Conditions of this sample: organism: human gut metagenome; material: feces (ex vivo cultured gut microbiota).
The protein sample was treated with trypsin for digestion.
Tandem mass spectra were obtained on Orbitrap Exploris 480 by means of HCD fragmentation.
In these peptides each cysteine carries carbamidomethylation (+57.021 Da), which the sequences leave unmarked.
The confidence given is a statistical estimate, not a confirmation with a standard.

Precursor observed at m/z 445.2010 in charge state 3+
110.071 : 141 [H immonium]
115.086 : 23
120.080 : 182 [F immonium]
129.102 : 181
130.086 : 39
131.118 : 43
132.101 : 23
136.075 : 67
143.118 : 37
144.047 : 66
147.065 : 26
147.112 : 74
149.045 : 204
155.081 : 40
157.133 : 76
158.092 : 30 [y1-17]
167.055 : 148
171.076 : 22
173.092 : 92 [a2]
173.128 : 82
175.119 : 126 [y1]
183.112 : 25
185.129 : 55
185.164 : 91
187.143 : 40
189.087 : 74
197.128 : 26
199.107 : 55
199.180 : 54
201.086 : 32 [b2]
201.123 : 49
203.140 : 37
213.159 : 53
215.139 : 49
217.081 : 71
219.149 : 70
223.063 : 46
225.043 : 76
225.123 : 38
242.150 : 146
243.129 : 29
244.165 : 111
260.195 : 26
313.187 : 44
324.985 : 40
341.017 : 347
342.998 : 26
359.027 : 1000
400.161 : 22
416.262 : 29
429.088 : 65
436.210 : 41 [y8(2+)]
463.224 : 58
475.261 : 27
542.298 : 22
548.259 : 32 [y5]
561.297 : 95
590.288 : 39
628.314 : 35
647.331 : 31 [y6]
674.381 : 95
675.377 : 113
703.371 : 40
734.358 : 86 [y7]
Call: AEDFHSVCAAAR
How sure: 99%
Bond coverage: 6 of 11 | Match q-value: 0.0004 | Order not fixed by the main ion series: A1-E2, D3-F4, C8-A11